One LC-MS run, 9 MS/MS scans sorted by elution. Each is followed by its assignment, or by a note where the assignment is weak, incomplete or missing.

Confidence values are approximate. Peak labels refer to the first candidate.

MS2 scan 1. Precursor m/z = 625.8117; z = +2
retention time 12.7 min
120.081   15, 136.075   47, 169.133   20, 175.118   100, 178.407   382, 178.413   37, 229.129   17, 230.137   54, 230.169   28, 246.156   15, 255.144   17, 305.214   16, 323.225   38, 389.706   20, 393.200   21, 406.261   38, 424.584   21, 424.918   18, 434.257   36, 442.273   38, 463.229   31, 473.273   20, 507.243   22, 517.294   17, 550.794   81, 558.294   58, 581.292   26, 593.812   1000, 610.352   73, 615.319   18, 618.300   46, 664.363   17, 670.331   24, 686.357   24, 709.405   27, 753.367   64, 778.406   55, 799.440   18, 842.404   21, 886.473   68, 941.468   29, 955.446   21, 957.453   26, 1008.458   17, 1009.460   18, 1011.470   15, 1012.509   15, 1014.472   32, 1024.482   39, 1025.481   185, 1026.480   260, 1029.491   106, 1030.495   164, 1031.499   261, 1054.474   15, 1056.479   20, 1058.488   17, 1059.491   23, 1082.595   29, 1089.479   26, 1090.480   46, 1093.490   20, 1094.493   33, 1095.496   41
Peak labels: imm. F = 120.081 | imm. Y = 136.075 | y1 = 175.118 | y2-NH3 = 229.129 | y2 = 246.156 | intact tag = 305.214 | a1 = 406.261 | b1 = 434.257 | b2-CH4SO = 517.294 | b2 = 581.292 | p-CH4SO^2 = 593.812 | b3-CH4SO = 664.363 | y5 = 670.331 | y6-CH4SO = 753.367 | b4-CH4SO = 778.406 | b4 = 842.404 | b5-CH4SO = 941.468 | b6-CH4SO = 1012.509 | b6-H2O = 1058.488
Best match: [+304.2071]-EM[+15.9949]FNYAR (highly likely)
Modifications: a TMTpro tag on the N-terminus and oxidation on M2; Bonds covered: 5 of 6; Protein match: 26S proteasome regulatory subunit 10B (PSMC6, P62333); Organism: Homo sapiens

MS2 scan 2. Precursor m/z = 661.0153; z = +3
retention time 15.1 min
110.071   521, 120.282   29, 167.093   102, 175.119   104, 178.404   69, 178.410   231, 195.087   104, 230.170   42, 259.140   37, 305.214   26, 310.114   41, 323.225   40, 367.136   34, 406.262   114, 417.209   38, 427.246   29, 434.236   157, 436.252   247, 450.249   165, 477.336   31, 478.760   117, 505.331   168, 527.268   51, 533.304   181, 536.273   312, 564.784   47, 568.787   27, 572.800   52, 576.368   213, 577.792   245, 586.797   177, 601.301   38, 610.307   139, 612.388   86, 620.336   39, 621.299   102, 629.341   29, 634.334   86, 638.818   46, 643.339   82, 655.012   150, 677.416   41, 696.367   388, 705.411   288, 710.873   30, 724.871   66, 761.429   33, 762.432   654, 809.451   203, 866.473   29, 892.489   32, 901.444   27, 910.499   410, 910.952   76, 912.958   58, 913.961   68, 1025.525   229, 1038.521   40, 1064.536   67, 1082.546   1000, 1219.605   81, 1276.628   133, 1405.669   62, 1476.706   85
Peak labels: imm. H = 110.071 | internal-GH-CO = 167.093 | y1 = 175.119 | internal-GH = 195.087 | y2-NH3 = 259.140 | intact tag = 305.214 | internal-HGD = 310.114 | internal-GHGD = 367.136 | b1 = 406.262 | y4-NH3 = 417.209 | y4 = 434.236 | b6^2 = 450.249 | a2 = 477.336 | b7^2 = 478.760 | b2 = 505.331 | b8-H2O^2 = 527.268 | y5 = 533.304 | b8^2 = 536.273 | b3 = 576.368 | b9-H2O^2 = 577.792 | b9^2 = 586.797 | y11-H2O^2 = 601.301 | y11^2 = 610.307 | b10-H2O^2 = 634.334 | y12^2 = 638.818 | b10^2 = 643.339 | p-H2O^3 = 655.012 | a4 = 677.416 | y6 = 696.367 | b4 = 705.411 | b11^2 = 724.871 | b5 = 762.432 | y7 = 809.451 | y8-H2O = 892.489 | y8 = 910.499 | y9 = 1025.525 | y10-H2O = 1064.536 | y10 = 1082.546 | y11 = 1219.605 | y12 = 1276.628 | y13 = 1405.669 | y14 = 1476.706
Best match: [+304.2071]-TVAEGHGDTLYVGTTR (almost certain)
Modifications: a TMTpro tag on the N-terminus; Bonds covered: 13 of 15; Protein match: Echinoderm microtubule-associated protein-like 2 (EML2, O95834); Organism: Homo sapiens

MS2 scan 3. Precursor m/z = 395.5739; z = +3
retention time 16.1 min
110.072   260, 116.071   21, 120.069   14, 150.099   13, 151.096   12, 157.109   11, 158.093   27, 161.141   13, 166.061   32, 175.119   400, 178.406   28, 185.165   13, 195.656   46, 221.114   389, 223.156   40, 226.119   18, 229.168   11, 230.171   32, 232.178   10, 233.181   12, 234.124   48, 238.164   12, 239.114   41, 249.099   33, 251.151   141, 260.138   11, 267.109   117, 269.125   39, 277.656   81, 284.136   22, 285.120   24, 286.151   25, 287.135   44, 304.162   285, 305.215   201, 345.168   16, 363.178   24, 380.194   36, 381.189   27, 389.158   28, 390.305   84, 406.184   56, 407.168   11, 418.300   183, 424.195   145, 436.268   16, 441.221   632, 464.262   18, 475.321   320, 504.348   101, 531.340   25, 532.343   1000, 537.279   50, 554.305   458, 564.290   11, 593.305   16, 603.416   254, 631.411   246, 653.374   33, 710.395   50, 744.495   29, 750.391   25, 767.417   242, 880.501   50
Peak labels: imm. H = 110.072 | y1-H2O = 157.109 | y1-NH3 = 158.093 | y1 = 175.119 | y3^2 = 221.114 | internal-LH-CO = 223.156 | internal-HE-CO = 239.114 | internal-HE-H2O = 249.099 | internal-LH = 251.151 | internal-HE = 267.109 | y4^2 = 277.656 | y2-H2O = 286.151 | y2-NH3 = 287.135 | y2 = 304.162 | intact tag = 305.215 | internal-LHE = 380.194 | a1 = 390.305 | b1 = 418.300 | y3-NH3 = 424.195 | y3 = 441.221 | b2 = 475.321 | a3 = 504.348 | b3 = 532.343 | y4-NH3 = 537.279 | y4 = 554.305 | a4 = 603.416 | b4 = 631.411 | y5 = 653.374 | y6 = 710.395 | b5 = 744.495 | y7-NH3 = 750.391 | y7 = 767.417
Best match: [+304.2071]-LGGVLHER (almost certain)
Modifications: a TMTpro tag on the N-terminus; Bonds covered: 7 of 7; Protein match: Microtubule-actin cross-linking factor 1, isoforms 1/2/3/4/5 (MACF1, Q9UPN3); Organism: Homo sapiens

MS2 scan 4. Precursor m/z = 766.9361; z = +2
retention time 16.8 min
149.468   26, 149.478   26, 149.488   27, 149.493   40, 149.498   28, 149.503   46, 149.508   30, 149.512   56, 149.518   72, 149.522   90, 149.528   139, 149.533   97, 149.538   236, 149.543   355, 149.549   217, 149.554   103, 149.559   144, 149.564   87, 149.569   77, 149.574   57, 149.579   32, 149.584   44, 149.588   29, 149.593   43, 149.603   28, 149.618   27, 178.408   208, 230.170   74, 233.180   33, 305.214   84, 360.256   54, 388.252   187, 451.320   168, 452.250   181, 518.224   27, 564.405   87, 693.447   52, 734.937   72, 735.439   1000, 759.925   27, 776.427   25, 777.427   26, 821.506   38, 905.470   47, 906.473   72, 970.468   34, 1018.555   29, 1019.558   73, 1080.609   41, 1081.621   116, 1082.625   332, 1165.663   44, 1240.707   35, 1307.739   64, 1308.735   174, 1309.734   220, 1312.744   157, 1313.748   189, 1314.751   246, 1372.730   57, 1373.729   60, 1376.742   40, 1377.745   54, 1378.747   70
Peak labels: intact tag = 305.214 | y1 = 451.320 | b1 = 452.250 | y2 = 564.405 | y3 = 693.447 | p-CH4SO^2 = 734.937 | b4-CH4SO = 776.427 | b4-CH4SO M+1 = 777.427 | y4 = 821.506 | b5-CH4SO = 905.470 | b6-CH4SO = 1018.555 | y6 = 1081.621
Best match: [+304.2071]-M[+15.9949]PYQEIK[+304.2071] (highly likely)
Modifications: a TMTpro tag on the N-terminus, oxidation on M1 and a TMTpro tag on K7; Bonds covered: 5 of 6; Protein match: Protein diaphanous homolog 1 (DIAPH1, O60610); Organism: Homo sapiens

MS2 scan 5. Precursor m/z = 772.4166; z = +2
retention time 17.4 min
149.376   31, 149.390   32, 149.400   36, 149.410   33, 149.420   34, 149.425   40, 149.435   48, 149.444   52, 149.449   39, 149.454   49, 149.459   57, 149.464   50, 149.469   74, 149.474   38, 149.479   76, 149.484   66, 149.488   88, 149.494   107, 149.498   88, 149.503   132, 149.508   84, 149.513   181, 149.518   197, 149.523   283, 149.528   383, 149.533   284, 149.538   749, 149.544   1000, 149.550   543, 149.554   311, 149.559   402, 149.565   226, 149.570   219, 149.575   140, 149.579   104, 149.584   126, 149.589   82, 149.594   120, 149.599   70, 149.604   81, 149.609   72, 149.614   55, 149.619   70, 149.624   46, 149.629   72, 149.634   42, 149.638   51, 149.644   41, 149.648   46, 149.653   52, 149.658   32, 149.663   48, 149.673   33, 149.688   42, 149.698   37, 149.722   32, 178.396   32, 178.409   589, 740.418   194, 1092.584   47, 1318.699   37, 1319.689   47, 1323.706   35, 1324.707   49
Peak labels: p-CH4SO^2 = 740.418 | y6 = 1092.584
Best match: [+304.2071]-M[+15.9949]PEMHFK[+304.2071] (about even)

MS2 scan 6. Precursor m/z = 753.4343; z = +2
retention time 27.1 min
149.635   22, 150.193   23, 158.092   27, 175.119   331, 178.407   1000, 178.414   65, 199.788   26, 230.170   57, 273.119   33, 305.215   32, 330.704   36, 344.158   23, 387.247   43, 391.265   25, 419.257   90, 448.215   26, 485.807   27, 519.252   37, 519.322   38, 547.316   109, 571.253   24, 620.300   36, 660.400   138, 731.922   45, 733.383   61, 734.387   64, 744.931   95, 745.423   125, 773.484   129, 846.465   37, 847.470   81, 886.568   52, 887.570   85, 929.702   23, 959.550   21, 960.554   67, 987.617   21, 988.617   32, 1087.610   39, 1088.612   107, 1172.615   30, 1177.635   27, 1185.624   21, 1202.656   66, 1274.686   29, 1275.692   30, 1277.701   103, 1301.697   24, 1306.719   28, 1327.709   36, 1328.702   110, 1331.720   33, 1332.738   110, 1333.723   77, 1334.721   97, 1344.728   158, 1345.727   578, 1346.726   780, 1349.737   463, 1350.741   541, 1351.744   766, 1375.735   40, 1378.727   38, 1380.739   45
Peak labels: y1-NH3 = 158.092 | y1 = 175.119 | y2-NH3 = 273.119 | intact tag = 305.215 | y3-NH3 = 344.158 | a1 = 391.265 | b1 = 419.257 | y4 = 448.215 | y5 = 519.252 | a2 = 519.322 | b2 = 547.316 | y6 = 620.300 | b3 = 660.400 | y7 = 733.383 | b4 = 773.484 | y8 = 846.465 | b5 = 886.568 | y9 = 959.550 | b6 = 987.617 | y10 = 1087.610
Best match: [+304.2071]-NQLILTASADR (almost certain)
Modifications: a TMTpro tag on the N-terminus; Bonds covered: 8 of 10; Protein match: WD repeat-containing protein 41 (WDR41, Q9HAD4); Organism: Homo sapiens

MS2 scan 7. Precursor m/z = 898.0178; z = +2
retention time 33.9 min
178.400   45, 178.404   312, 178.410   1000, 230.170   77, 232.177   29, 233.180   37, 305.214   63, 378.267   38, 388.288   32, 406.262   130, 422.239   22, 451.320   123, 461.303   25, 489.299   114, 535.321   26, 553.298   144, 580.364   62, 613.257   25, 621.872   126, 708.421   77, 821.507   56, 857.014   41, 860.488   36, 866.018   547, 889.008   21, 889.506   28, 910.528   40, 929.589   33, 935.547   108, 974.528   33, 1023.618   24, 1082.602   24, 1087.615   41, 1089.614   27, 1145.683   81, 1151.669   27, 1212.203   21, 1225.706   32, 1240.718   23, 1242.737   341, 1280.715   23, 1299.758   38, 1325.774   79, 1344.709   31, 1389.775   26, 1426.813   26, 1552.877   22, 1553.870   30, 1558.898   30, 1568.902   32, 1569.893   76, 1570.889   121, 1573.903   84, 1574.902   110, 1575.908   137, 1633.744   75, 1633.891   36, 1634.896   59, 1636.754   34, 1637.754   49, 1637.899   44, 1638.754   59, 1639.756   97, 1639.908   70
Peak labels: intact tag = 305.214 | a1 = 378.267 | b1 = 406.262 | internal-PPIN = 422.239 | y1 = 451.320 | b2-CH4SO = 489.299 | internal-PPINL = 535.321 | b2 = 553.298 | y2 = 580.364 | y8^2 = 621.872 | y3 = 708.421 | y4 = 821.507 | b5 = 860.488 | p-CH4SO^2 = 866.018 | p-H2O^2 = 889.008 | p-NH3^2 = 889.506 | b6-CH4SO = 910.528 | y5 = 935.547 | b6 = 974.528 | b7-CH4SO = 1023.618 | b7 = 1087.615 | y7 = 1145.683 | b8-CH4SO = 1151.669 | y8-NH3 = 1225.706 | y8 = 1242.737 | b9-CH4SO = 1280.715 | y9-CH4SO = 1325.774 | b9 = 1344.709 | y9 = 1389.775
Best match: [+304.2071]-TM[+15.9949]PPINLQEK[+304.2071] (almost certain)
Modifications: a TMTpro tag on the N-terminus, oxidation on M2 and a TMTpro tag on K10; Bonds covered: 8 of 9; Protein match: Enhancer of mRNA-decapping protein 4 (EDC4, Q6P2E9); Organism: Homo sapiens

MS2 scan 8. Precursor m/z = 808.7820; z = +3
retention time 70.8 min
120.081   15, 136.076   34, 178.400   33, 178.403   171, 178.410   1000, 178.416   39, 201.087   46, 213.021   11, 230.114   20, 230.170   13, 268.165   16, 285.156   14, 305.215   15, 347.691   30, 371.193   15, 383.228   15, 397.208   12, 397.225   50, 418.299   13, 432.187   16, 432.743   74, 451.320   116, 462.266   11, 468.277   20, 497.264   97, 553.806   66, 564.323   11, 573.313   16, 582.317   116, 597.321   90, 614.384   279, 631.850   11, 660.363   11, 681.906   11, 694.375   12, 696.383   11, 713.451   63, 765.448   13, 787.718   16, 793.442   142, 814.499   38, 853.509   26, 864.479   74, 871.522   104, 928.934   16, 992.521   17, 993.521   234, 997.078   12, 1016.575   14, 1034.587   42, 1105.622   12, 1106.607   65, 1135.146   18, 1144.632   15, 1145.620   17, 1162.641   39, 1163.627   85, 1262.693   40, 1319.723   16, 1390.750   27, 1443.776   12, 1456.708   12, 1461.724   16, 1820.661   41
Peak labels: imm. Y = 136.076 | internal-AE = 201.087 | internal-PVA = 268.165 | internal-GVGA = 285.156 | intact tag = 305.215 | internal-AEIG = 371.193 | internal-EPVA = 397.208 | y1 = 451.320 | b1 = 468.277 | y8-NH3^2 = 573.313 | b2 = 597.321 | y2 = 614.384 | b3 = 694.375 | y3 = 713.451 | a4 = 765.448 | b4 = 793.442 | y4 = 814.499 | y5-H2O = 853.509 | b5 = 864.479 | y5 = 871.522 | b6 = 993.521 | y6-H2O = 1016.575 | y6 = 1034.587 | y7 = 1105.622 | b7 = 1106.607 | y8-H2O = 1144.632 | b8-H2O = 1145.620 | y8 = 1162.641 | b8 = 1163.627 | b9 = 1262.693 | b10 = 1319.723 | b11 = 1390.750
Best match: [+304.2071]-YEPVAEIGVGAYGTVYK[+304.2071] (almost certain)
Modifications: a TMTpro tag on the N-terminus and a TMTpro tag on K17; Bonds covered: 16 of 16; Protein match: Cyclin-dependent kinase 4 (CDK4, P11802); Organism: Homo sapiens

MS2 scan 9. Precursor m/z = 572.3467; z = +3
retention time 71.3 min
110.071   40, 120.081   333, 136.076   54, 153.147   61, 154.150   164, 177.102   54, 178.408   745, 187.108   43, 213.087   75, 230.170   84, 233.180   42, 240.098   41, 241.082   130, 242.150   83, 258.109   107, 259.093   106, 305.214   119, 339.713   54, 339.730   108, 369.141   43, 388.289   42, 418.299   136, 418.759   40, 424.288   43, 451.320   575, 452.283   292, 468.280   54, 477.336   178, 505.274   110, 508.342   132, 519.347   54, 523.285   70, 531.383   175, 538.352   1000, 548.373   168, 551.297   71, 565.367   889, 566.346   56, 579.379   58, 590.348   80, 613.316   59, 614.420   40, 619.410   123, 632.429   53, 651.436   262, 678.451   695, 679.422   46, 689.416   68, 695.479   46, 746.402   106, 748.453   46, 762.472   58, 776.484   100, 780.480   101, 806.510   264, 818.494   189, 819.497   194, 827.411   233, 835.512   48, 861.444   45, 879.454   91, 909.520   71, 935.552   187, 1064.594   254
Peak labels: imm. F = 120.081 | internal-QE-H2O = 240.098 | internal-EE-H2O = 241.082 | internal-LQ = 242.150 | internal-QE = 258.109 | internal-EE = 259.093 | intact tag = 305.214 | a1 = 424.288 | y1 = 451.320 | b1 = 452.283 | y2 = 538.352 | b2 = 565.367 | p-H2O^3 = 566.346 | y3 = 651.436 | b3 = 678.451 | y4-H2O = 762.472 | y4 = 780.480 | b4 = 806.510 | y5 = 909.520 | b5 = 935.552 | b6 = 1064.594
Best match: [+304.2071]-FLLQEEISK[+304.2071] (almost certain)
Modifications: a TMTpro tag on the N-terminus and a TMTpro tag on K9; Bonds covered: 8 of 8; Protein match: Caspase-8 (CASP8, Q14790); Organism: Homo sapiens

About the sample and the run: The material is from Homo sapiens. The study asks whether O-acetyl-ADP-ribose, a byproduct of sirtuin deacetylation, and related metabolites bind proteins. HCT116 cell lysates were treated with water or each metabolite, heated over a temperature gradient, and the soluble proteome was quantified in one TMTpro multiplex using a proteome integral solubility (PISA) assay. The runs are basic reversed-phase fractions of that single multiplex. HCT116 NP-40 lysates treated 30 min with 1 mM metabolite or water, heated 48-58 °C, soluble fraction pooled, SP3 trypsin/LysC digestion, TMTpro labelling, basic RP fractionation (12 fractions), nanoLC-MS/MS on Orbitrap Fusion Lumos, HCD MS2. The protease used was trypsin. Fragment spectra were generated by HCD and measured on Orbitrap Fusion Lumos.